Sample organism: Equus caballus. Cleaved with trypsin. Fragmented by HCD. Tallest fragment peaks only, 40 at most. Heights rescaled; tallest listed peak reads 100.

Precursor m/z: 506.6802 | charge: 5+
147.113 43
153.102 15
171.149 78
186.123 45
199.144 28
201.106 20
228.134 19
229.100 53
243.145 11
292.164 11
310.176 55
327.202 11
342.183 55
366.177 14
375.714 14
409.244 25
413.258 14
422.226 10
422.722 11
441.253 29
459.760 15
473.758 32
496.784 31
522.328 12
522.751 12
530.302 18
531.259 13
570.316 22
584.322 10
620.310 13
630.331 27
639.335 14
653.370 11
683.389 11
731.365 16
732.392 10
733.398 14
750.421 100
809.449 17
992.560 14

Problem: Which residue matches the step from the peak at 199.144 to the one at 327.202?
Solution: Spacing 128.058 -> glutamine (Q), residue mass 128.059.

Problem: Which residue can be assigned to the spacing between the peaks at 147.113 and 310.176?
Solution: The gap is 163.063, which matches tyrosine (Y), residue mass 163.063.

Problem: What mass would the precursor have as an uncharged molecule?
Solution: (m/z − 1.00728) × 5 = 2528.365 Da.

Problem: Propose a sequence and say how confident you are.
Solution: VVQGKEPAHLMSLFGGKPMIVYK
Certainty: 99%

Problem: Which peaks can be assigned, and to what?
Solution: 750.421 = y6+, 171.149 = a2+, 310.176 = y2+, 342.183 = int. PMI, 229.100 = int. PM, 186.123 = int. GK, 147.113 = y1+, 473.758 = b9++, 496.784 = y9++, 441.253 = int. PMIV, 199.144 = b2+, 630.331 = b12-H2O++, 409.244 = y3+, 570.316 = y10++, 201.106 = int. PM-CO, 228.134 = int. VQ, 530.302 = b10++, 809.449 = b8+, 459.760 = y8-NH3++, 733.398 = y6-NH3+, 639.335 = b12++, 375.714 = y6++, 992.560 = y9+, 522.328 = y4+, 327.202 = b3+, 243.145 = int. GGK, 653.370 = y5+, 292.164 = y2-H2O+